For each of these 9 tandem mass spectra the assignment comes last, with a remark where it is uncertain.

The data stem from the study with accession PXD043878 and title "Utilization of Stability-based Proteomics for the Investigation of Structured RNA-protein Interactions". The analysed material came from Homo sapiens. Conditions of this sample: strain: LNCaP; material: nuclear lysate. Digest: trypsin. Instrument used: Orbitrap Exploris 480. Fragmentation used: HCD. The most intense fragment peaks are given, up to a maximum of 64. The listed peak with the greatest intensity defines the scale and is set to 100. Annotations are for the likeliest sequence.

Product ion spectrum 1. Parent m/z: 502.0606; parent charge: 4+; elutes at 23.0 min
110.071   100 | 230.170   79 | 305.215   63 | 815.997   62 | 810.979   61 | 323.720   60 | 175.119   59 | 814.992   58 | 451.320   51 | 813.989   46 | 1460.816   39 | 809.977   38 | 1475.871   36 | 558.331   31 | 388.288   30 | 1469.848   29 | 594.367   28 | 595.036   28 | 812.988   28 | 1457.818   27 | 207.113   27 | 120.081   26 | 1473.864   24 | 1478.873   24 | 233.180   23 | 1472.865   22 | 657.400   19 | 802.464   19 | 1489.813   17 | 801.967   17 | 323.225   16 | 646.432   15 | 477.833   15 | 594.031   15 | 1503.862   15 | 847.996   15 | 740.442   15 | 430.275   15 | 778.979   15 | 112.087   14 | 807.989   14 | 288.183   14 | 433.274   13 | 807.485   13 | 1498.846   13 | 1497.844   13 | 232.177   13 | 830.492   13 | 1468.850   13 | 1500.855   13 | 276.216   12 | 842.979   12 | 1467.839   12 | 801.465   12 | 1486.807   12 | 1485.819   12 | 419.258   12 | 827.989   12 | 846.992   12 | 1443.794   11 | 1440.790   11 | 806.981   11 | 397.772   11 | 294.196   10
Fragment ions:
451.320 → y1
477.833 → y3 2+
419.258 → b1
288.183 → b2 2+
558.331 → b2-NH3
657.400 → b3-NH3
646.432 → a3
112.087 → imm. R-NH3
305.215 → whole tag
Assignment: [TMTpro]-NRVMM[Oxidation]VAK[TMTpro]K[TMTpro] [45%]; alternatively [TMTpro]-NRVM[Oxidation]MVAK[TMTpro]K[TMTpro] [40%]
From protein: Protein disulfide-isomerase A3 (PDIA3, P30101)
Residues: 281-289
Measured neutral mass: 2004.213 Da

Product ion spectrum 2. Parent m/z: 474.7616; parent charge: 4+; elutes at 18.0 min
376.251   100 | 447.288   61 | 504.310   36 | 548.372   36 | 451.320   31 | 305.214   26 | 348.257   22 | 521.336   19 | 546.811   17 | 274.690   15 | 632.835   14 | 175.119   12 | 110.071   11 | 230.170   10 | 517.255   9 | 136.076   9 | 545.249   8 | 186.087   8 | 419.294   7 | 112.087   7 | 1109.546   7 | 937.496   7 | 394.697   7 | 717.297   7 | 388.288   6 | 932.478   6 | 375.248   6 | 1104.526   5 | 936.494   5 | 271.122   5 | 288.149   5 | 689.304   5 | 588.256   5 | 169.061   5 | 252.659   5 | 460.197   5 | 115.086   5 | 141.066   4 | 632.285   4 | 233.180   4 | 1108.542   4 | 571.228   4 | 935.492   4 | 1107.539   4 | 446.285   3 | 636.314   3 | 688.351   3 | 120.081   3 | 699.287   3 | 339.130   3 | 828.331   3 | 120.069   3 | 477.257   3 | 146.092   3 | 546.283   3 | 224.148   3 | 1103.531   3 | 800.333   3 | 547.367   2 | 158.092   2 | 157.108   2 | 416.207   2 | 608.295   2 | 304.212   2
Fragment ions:
451.320 → y1
548.372 → y2
274.690 → y2 2+
546.811 → y6 2+
632.835 → y8 2+
376.251 → b1
447.288 → b2
504.310 → b3
546.283 → b8 2+
688.351 → y9-NH3 2+
348.257 → a1
419.294 → a2
158.092 → internal-GQ-CO
186.087 → internal-GQ
288.149 → internal-MR
416.207 → internal-MRQ
460.197 → internal-GDMR
545.249 → internal-MRQE
112.087 → imm. R-NH3
305.214 → whole tag
Assignment: [TMTpro]-AAGQGDMRQEPK[TMTpro] [99%]
Molecular formula: C67[13C]14H136N20[15N]4O25S
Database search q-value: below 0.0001
From protein: High mobility group nucleosome-binding domain-containing protein 5 (HMGN5, P82970)
Residues: 6-17
Measured neutral mass: 1895.017 Da

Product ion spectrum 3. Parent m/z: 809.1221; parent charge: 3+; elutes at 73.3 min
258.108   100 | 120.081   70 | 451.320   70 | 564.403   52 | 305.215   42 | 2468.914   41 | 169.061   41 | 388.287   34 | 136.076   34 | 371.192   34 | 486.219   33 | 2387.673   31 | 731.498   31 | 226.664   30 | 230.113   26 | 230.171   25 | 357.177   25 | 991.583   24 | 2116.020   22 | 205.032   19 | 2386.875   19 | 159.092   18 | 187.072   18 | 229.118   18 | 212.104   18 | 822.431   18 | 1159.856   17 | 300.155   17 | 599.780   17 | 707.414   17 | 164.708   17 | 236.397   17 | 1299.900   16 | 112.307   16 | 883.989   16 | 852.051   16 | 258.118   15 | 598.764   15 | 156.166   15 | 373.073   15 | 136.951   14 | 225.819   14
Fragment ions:
451.320 → y1
564.403 → y2
187.072 → b2
258.108 → b3
371.192 → b4
486.219 → b5
169.061 → b2-H2O
230.113 → a3
300.155 → internal-ALD
357.177 → internal-GALD
822.431 → internal-MK[TMTpro]EE
305.215 → whole tag
Assignment: [Acetyl]-SGALDVLQMK[TMTpro]EEDVLK[TMTpro] [90%]
Molecular formula: C94[13C]14H183N21[15N]4O34S
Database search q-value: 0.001
Measured neutral mass: 2424.344 Da

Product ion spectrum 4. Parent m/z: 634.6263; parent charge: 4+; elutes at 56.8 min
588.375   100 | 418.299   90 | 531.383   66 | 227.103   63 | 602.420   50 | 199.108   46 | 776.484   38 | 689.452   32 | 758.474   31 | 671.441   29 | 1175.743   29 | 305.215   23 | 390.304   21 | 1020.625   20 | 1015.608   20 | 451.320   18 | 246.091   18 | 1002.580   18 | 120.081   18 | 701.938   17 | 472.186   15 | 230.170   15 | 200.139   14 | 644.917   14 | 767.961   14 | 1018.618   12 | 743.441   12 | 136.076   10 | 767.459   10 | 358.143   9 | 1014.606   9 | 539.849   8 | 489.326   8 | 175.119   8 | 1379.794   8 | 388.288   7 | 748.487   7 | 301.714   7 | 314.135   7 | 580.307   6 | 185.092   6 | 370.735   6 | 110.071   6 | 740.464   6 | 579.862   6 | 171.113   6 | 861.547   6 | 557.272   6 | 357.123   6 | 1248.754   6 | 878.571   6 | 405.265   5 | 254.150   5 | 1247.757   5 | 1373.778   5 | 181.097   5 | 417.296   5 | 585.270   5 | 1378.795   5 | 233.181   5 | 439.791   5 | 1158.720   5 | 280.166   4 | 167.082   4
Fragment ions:
451.320 → y1
878.571 → y5
439.791 → y5 2+
489.326 → y6 2+
539.849 → y7 2+
1175.743 → y8
588.375 → y8 2+
644.917 → y9 2+
701.938 → y10 2+
767.459 → y11 2+
418.299 → b1
531.383 → b2
602.420 → b3
689.452 → b4
776.484 → b5
1002.580 → b7
861.547 → y5-NH3
1158.720 → y8-NH3
579.862 → y8-NH3 2+
671.441 → b4-H2O
758.474 → b5-H2O
390.304 → a1
748.487 → a5
167.082 → internal-SP-H2O
171.113 → internal-PT-CO
181.097 → internal-PT-H2O
185.092 → internal-SP
199.108 → internal-PT
227.103 → internal-PE
246.091 → internal-MN
314.135 → internal-SPE
358.143 → internal-PEM
472.186 → internal-PEMN
585.270 → internal-PEMNL
305.215 → whole tag
767.961 → y11 2+ iso1
Assignment: [TMTpro]-IIASSPEMNLPTVSALRK[TMTpro] [99%]
Molecular formula: C100[13C]14H197N25[15N]4O32S
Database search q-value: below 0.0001
From protein: Pyrroline-5-carboxylate reductase 2 (PYCR2, Q96C36)
Residues: 30-47
Measured neutral mass: 2534.476 Da

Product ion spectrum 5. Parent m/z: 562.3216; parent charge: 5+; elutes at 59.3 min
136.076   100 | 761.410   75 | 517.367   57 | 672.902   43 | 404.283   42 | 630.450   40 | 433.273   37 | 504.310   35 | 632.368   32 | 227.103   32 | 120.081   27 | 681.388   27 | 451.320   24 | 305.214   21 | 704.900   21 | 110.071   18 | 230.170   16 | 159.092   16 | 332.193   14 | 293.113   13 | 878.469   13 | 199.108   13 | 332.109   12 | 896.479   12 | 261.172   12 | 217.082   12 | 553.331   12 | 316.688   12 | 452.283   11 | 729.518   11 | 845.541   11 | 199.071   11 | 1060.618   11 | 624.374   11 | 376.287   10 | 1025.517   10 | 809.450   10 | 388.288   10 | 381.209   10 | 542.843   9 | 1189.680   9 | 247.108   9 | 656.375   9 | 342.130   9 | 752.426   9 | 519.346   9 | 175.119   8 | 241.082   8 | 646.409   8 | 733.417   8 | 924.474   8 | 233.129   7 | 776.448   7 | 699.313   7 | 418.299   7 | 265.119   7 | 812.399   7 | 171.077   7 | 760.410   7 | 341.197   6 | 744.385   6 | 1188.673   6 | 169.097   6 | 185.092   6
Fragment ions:
451.320 → y1
845.541 → y5
656.375 → y8 2+
704.900 → y9 2+
404.283 → b1
517.367 → b2
630.450 → b3
729.518 → b4
1060.618 → b7
624.374 → y8-CH4SO 2+
672.902 → y9-CH4SO 2+
376.287 → a1
332.109 → internal-SED
342.130 → internal-EDP
136.076 → imm. Y
305.214 → whole tag
Assignment: [TMTpro]-VLIVSEDPELPYM[Oxidation]RPPLSK[TMTpro] [99%]
Molecular formula: C116[13C]14H213N25[15N]4O36S
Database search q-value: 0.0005
From protein: Apoptosis-inducing factor 1, mitochondrial (AIFM1, O95831)
Residues: 159-177
Measured neutral mass: 2806.572 Da

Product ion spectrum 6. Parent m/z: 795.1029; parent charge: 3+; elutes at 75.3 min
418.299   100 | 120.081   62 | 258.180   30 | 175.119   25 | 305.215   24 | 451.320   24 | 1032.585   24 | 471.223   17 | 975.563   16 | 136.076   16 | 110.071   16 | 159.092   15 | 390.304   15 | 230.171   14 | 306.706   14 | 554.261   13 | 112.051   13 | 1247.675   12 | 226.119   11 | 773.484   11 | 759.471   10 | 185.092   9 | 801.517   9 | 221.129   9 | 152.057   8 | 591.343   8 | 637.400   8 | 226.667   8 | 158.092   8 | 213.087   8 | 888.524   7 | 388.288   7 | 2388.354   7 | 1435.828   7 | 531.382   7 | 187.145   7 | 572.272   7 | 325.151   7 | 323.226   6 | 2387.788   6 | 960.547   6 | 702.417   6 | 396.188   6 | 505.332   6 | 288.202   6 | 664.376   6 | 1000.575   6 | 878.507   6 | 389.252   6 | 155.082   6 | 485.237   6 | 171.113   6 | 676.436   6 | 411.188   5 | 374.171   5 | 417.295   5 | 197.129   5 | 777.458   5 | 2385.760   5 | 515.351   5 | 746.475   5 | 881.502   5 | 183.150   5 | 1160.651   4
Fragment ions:
175.119 → y1
288.202 → y2
389.252 → y3
664.376 → y5
777.458 → y6
878.507 → y7
975.563 → y8
1032.585 → y9
1160.651 → y10
1247.675 → y11
418.299 → b1
515.351 → b2
759.471 → b4
888.524 → b5
158.092 → y1-NH3
390.304 → a1
155.082 → internal-GP
374.171 → internal-PFE
471.223 → internal-PPFE
572.272 → internal-PPFET
120.081 → imm. F
305.215 → whole tag
Assignment: [TMTpro]-LPPFETFSQGPTLQFTLR [99%]
Molecular formula: C106[13C]7H172N24[15N]2O30
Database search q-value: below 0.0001
From protein: Polycomb protein SUZ12 (SUZ12, Q15022)
Residues: 343-360
Measured neutral mass: 2382.287 Da

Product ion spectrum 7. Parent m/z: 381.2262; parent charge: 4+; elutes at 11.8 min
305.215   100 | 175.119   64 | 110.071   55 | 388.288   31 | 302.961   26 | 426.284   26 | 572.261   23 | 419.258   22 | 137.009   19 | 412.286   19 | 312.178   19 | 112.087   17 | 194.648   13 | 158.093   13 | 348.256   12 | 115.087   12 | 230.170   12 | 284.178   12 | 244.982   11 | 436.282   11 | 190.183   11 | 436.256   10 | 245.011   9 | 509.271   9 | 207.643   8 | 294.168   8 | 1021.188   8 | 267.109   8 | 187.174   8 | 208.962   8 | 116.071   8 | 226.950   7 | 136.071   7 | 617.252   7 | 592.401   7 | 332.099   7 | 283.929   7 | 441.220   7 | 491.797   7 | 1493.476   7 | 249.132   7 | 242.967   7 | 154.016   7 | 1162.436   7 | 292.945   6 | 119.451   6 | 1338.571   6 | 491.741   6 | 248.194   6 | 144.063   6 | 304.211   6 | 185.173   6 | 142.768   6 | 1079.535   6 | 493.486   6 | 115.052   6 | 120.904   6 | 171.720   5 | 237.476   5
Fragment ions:
175.119 → y1
312.178 → y2
441.220 → y3
572.261 → y4
419.258 → b1
426.284 → b2 2+
158.093 → y1-NH3
294.168 → y2-H2O
110.071 → imm. H
112.087 → imm. R-NH3
305.215 → whole tag
Assignment: [TMTpro]-NK[TMTpro]VMEHR [99%]
Molecular formula: C53[13C]14H114N16[15N]4O17S
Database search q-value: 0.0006
From protein: Motile sperm domain-containing protein 2 (MOSPD2, Q8NHP6)
Residues: 433-439
Measured neutral mass: 1520.876 Da

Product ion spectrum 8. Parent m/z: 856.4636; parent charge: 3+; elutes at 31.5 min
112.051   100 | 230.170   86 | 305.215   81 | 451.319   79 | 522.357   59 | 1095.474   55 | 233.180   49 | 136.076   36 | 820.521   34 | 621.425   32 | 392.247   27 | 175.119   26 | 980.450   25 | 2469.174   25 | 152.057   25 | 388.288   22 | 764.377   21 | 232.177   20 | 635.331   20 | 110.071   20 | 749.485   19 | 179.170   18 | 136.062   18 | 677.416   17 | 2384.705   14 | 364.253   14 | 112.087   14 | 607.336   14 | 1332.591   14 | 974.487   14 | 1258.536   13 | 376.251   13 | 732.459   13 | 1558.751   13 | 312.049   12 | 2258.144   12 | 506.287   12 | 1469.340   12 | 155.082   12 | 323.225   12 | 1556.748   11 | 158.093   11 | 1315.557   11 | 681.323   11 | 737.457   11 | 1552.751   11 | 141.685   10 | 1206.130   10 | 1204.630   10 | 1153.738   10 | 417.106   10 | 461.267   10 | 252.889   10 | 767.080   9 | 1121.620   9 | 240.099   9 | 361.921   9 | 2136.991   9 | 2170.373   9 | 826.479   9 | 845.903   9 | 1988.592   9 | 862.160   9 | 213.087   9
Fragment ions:
451.319 → y1
522.357 → y2
621.425 → y3
749.485 → y4
820.521 → y5
392.247 → b1
506.287 → b2
635.331 → b3
764.377 → b4
980.450 → b6
1095.474 → b7
1258.536 → b8
1315.557 → b9
732.459 → y4-NH3
364.253 → a1
607.336 → a3
136.076 → imm. Y
305.215 → whole tag
Assignment: [TMTpro]-SNEETDDYGK[TMTpro]AQVAK[TMTpro] [99%]
Molecular formula: C92[13C]21H182N22[15N]6O38
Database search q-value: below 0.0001
From protein: Cyclin-dependent kinase 12 (CDK12, Q9NYV4)
Residues: 154-168
Measured neutral mass: 2566.369 Da

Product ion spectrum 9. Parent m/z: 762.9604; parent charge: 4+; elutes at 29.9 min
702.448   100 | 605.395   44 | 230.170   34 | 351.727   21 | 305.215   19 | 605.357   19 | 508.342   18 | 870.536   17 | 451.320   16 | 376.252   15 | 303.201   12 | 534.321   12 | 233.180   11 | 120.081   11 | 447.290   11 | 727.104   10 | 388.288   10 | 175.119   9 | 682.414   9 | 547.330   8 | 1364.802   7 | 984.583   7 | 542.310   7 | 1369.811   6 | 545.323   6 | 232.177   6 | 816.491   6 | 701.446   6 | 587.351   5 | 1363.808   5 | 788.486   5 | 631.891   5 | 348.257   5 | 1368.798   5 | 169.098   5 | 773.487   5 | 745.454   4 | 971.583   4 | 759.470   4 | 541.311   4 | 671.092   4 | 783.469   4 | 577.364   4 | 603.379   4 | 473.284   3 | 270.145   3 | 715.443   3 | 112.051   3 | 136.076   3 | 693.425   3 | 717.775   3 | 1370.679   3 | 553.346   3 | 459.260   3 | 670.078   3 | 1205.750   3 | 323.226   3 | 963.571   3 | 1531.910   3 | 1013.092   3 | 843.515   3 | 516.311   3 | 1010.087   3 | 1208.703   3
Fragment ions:
451.320 → y1
508.342 → y2
605.395 → y3
303.201 → y3 2+
702.448 → y4
351.727 → y4 2+
773.487 → y5
870.536 → y6
971.583 → y7
843.515 → y12 2+
376.252 → b1
447.290 → b2
534.321 → b3
605.357 → b4
1205.750 → b7
603.379 → b7 2+
631.891 → b8 2+
1363.808 → b9
682.414 → b9 2+
693.425 → b14 3+
727.104 → b15 3+
516.311 → b3-H2O
587.351 → b4-H2O
348.257 → a1
577.364 → a4
169.098 → internal-AP
270.145 → internal-ATP
715.443 → internal-PGK[TMTpro]GA
759.470 → internal-PAK[TMTpro]GT
816.491 → internal-PGK[TMTpro]GAT
305.215 → whole tag
1364.802 → b9 iso1
Assignment: [TMTpro]-AASAPAK[TMTpro]GTPGK[TMTpro]GATPAPPGK[TMTpro] [99%]
Molecular formula: C112[13C]28H234N28[15N]8O37
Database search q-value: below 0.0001
From protein: Treacle protein (TCOF1, Q13428)
Residues: 302-322
Measured neutral mass: 3047.812 Da